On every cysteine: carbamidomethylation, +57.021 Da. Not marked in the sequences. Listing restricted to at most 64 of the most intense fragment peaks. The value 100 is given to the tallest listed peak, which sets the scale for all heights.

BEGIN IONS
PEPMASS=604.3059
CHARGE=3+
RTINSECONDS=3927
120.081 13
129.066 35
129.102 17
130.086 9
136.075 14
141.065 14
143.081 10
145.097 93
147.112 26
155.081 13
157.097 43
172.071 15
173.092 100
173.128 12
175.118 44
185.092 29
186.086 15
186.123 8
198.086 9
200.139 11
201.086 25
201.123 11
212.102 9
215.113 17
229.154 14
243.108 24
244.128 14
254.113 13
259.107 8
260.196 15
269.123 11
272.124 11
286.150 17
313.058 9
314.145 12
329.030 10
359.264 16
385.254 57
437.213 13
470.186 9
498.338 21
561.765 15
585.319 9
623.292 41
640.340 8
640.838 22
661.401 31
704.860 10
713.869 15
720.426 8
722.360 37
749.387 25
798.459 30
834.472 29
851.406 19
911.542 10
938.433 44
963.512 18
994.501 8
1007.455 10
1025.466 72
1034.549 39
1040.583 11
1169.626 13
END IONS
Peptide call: AGGGAAEQEELHYIPIR
ID confidence: 99%
Molecular formula: C79H123N23O26
Error: -2.8 ppm
Share of listed intensity explained: 34%
Backbone bonds with an ion: 13 of 16
Organism: Homo sapiens
Peak assignments:
m/z 129.066: b2
m/z 136.075: immonium Y
m/z 172.071: int. GGG
m/z 175.118: y1
m/z 186.086: b3
m/z 215.113: a4
m/z 243.108: b4
m/z 254.113: int. AAE-H2O
m/z 272.124: int. AAE
m/z 286.150: a5
m/z 314.145: b5
m/z 385.254: y3
m/z 498.338: y4
m/z 585.319: y9 2+
m/z 640.340: y10-H2O 2+
m/z 640.838: y10-NH3 2+
m/z 661.401: y5
m/z 704.860: y11-H2O 2+
m/z 713.869: y11 2+
m/z 749.387: y12 2+
m/z 798.459: y6
m/z 911.542: y7
m/z 1040.583: y8
m/z 1169.626: y9
Likely co-fragmented peptide: TAAENDFVVLK (2+), giving y1 147.112, b2 173.092, b3 244.128, y2 260.196, y3 359.264, y6 720.426, y7 834.472, y8 963.512, y9 1034.549

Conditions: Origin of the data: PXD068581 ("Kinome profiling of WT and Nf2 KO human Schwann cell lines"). Species sampled: Homo sapiens. Proteolysis: trypsin. Recorded with HCD fragmentation (instrument: Q Exactive HF).